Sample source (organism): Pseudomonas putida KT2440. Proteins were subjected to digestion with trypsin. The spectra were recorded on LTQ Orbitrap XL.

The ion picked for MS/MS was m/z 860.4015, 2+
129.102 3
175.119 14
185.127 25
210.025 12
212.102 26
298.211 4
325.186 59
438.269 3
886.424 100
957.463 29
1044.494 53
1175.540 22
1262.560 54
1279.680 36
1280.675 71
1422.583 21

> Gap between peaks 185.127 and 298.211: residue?
Observed difference: 113.084. Matching residue: leucine or isoleucine (L/I). Residue mass: 113.084.

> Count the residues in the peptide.
15 amino acid residues.

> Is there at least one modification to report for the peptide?
Yes (carbamidomethylation on C4).

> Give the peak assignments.
| m/z | ion |
|---|---|
| 175.119 | y1 |
| 886.424 | y7 |
| 957.463 | y8 |
| 1044.494 | y9 |
| 1175.540 | y10 |
| 1262.560 | y11 |
| 1422.583 | y12 |
| 185.127 | b2 |
| 298.211 | b3 |

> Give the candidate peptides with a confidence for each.
LALC(cam)SMSAPIEQEDR (0.99)

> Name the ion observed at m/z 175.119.
The ion y1 accounts for m/z 175.119: the last residue (R), charge 1+.